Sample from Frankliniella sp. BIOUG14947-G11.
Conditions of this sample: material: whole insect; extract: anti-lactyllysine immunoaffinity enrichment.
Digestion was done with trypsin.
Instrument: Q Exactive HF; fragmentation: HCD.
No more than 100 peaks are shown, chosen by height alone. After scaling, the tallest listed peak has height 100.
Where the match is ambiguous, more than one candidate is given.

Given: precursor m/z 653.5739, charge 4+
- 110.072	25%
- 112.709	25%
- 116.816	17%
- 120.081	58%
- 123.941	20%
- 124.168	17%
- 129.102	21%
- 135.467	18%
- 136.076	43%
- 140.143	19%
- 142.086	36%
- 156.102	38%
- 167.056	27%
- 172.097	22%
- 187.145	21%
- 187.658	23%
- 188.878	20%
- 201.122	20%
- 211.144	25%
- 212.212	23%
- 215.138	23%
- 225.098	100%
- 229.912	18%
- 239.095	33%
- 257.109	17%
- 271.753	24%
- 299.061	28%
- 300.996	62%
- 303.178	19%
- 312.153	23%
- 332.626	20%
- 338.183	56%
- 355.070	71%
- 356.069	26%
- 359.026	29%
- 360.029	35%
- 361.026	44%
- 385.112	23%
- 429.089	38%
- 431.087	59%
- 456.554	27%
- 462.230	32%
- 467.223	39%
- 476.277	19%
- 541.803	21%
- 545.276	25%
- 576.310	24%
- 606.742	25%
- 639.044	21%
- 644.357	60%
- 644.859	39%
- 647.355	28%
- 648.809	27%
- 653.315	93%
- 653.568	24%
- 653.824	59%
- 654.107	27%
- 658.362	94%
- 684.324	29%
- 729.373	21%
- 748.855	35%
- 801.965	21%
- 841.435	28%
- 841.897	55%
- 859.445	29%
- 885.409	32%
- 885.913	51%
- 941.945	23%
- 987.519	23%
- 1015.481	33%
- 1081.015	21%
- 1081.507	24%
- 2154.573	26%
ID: SHLLMFLSK[Carboxymethyl]EAGHFDQHLESAR
Confidence: 75%
Interpreted peaks: 462.230 y4 | 648.809 y11^2 | 684.324 y12^2 | 456.554 y12^3 | 748.855 y13^2 | 841.897 y14^2 | 885.409 y15^2 | 941.945 y16^2 | 1015.481 y17^2 | 1081.015 y18^2 | 225.098 b2 | 338.183 b3 | 729.373 b6 | 653.568 prec^4 | 467.223 internal-HLES | 110.072 imm(H) | 120.081 imm(F) | 653.824 prec^4 M+1 | 885.913 y15^2 M+1 | 1081.507 y18^2 M+1